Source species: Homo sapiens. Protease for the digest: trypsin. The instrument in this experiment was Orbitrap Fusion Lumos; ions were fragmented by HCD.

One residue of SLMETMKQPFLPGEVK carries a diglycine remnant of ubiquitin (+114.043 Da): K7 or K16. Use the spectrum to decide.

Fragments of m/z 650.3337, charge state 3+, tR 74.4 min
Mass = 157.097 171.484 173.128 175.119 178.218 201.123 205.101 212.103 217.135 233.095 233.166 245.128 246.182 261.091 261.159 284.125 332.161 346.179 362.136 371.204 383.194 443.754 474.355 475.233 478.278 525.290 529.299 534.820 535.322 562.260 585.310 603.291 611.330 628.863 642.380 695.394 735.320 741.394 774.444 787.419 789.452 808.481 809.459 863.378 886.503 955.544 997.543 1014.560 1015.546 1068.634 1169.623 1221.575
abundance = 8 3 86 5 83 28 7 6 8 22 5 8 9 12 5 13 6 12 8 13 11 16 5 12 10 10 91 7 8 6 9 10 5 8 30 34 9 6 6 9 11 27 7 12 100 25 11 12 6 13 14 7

The ions y5 at 529.299, y6 at 642.380 and y8 at 886.503 fit K7 and not K16. The location is K7: SLMETMK(gg)QPFLPGEVK.

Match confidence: 0.99
Fragment annotation: {"y8": 886.503, "y5": 529.299, "a2": 173.128, "y6": 642.380, "b2": 201.123, "internal-TM": 233.095, "y8^2": 443.754, "internal-K(gg)Q": 371.204, "internal-PGE": 284.125, "internal-ME": 261.091, "y9": 1014.560, "internal-TMK(gg)": 475.233, "y7": 789.452, "internal-PGEV": 383.194, "y9-17": 997.543, "internal-TMK(gg)Q": 603.291, "y2": 246.182, "internal-PF": 245.128, "y10^2": 628.863, "internal-PF-28": 217.135, "internal-MET": 362.136, "internal-TM-28": 205.101, "b3": 332.161, "b5": 562.260, "internal-FL": 261.159, "internal-FL-28": 233.166}